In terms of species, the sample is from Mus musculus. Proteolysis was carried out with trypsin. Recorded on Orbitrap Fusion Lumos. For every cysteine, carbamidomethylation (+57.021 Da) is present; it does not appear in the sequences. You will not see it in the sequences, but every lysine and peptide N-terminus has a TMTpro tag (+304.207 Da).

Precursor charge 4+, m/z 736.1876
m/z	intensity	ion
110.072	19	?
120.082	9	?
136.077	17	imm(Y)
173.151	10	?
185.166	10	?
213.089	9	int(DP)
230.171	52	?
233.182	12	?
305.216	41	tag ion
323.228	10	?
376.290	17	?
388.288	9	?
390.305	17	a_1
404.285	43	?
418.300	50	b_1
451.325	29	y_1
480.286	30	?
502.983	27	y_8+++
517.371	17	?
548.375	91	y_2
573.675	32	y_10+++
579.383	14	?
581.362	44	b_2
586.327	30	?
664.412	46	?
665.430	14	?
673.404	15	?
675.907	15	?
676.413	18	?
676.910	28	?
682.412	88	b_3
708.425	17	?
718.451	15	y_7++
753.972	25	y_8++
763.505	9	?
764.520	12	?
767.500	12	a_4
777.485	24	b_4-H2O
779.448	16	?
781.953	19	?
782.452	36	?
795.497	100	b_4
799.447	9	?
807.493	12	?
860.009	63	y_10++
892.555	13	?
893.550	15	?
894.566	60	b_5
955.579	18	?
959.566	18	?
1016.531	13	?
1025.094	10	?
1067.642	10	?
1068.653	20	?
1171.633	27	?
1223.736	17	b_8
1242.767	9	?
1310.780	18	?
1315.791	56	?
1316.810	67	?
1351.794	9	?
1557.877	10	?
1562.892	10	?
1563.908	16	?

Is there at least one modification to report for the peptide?
No modifications to list.

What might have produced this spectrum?
LYTLVLTDPDAPSRKDPK
Conf.: almost certain
Lower-ranked matches: none
Likely interfering peptide: VLFVEQK/2 at m/z 735.97, with b_2 517.371, y_2 579.383, y_3 708.425, b_4 763.505, y_4 807.493, b_5 892.555, y_6 1067.642